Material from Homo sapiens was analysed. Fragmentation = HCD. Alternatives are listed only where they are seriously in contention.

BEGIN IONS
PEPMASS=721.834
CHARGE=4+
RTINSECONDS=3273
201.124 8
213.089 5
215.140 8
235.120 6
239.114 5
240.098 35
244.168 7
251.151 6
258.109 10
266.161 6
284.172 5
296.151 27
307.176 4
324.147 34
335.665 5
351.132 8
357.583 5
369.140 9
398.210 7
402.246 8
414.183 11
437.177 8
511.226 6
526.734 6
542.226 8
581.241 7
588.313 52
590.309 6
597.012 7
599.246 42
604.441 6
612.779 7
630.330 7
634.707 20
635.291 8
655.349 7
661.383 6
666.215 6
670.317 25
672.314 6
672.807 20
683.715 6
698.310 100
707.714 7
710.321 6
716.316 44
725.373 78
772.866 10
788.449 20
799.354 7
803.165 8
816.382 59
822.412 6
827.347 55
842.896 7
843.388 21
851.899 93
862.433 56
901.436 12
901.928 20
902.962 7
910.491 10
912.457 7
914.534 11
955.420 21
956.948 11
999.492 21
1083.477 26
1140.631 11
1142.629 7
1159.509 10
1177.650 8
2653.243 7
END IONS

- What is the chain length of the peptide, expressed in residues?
  25 amino acid residues.

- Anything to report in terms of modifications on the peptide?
  Yes, it carries carbamidomethylation on C17.

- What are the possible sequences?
  HWMSGVEQQVASLSGQC[Carbamidomethyl]HHHGENLR [99%]

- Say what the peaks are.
  402.246: y3, 588.313: y5, 725.373: y6, 862.433: y7, 999.492: y8, 1159.509: y9, 672.807: y11++, 716.316: y12++, 772.866: y13++, 816.382: y14++, 851.899: y15++, 901.436: y16++, 324.147: b2, 542.226: b4, 599.246: b5, 698.310: b6, 827.347: b7, 414.183: b7++, 955.420: b8, 1083.477: b9, 635.291: y10-H2O++, 842.896: y15-H2O++, 843.388: y15-NH3++, 956.948: y17-NH3++, 437.177: b3-H2O, 581.241: b5-H2O, 296.151: a2, 670.317: a6, 201.124: internal SL, 240.098: internal EQ-H2O, 258.109: internal EQ

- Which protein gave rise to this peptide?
  SUN domain-containing protein 1 (SUN1, O94901), residues 360 to 384.

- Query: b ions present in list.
  b2, b4, b5, b6, b7, b8 and b9.